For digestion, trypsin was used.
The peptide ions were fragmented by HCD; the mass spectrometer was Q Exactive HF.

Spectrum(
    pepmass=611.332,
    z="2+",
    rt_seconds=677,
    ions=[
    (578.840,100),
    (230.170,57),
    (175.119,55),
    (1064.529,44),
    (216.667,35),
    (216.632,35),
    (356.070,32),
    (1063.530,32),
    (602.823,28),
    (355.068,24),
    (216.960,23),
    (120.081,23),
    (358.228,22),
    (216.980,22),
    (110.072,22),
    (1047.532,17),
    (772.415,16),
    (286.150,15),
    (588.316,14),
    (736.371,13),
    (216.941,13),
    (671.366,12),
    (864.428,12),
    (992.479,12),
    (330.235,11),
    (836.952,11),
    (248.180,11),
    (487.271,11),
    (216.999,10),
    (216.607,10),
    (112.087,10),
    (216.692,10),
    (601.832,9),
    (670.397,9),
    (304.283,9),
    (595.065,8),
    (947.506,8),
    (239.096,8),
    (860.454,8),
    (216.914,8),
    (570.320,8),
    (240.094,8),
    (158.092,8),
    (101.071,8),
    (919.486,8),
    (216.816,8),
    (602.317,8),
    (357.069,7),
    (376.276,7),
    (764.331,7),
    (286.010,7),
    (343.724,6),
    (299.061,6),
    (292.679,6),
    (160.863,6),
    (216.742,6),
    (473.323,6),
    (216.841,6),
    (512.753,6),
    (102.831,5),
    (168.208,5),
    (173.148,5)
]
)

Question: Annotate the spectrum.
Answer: 101.071 immonium Q; 112.087 immonium R-NH3; 120.081 immonium F; 158.092 y1-NH3; 175.119 y1; 230.170 intact tag; 286.150 y2-NH3; 330.235 a1; 358.228 b1; 602.317 prec-H2O²⁺; 602.823 prec-NH3²⁺; 671.366 b4; 736.371 y6; 772.415 b5; 864.428 y7; 919.486 b6; 1047.532 b7

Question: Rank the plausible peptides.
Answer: (+229.16)-QQGQTFQR
Match confidence: high, 98%

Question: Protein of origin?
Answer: Serine/threonine-protein kinase N1 (Pkn1, Q63433), residues 500 to 507.